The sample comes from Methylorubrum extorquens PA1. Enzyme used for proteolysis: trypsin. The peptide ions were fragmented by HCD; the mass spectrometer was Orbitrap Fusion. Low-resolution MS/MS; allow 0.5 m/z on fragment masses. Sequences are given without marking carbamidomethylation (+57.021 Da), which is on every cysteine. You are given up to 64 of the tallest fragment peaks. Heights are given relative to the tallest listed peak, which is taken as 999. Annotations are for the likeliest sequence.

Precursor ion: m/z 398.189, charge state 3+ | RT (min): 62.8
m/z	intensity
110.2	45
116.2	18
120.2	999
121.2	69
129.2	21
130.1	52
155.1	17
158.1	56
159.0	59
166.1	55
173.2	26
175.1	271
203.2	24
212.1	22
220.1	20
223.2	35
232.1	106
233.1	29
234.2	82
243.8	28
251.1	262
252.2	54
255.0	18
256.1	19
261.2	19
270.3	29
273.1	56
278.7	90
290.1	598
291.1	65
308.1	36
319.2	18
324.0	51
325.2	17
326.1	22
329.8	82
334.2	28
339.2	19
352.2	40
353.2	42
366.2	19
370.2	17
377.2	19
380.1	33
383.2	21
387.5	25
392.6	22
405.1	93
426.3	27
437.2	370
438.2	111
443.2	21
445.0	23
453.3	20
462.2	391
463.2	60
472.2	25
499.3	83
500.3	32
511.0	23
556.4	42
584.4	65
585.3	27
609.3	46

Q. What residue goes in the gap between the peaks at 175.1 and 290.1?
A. The step is 115.0; aspartate (D) has residue mass 115.0 and matches it.

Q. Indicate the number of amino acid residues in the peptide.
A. Peptide length = 9 residues.

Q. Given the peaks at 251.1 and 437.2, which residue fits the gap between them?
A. The gap amounts to 186.1; the matching residue is tryptophan (W) at residue mass 186.1.

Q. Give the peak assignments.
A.
y1 +R: 175.1
y2 +D: 290.1
y3 +D: 405.1
y4 +G: 462.2
b2 +IH: 251.1
b3 +W: 437.2
y1-NH3: 158.1
y2-NH3: 273.1
imm(F): 120.2
imm(W): 159.0
b3 iso1: 438.2
y4 iso1: 463.2

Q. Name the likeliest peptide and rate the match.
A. IHWFFGDDR (firm)

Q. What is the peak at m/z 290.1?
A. At m/z 290.1 the ion is y2, which denotes the last 2 residues (DR), charge 1+.

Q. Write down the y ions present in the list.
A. y1, y2, y3 and y4.

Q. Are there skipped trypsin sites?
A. None.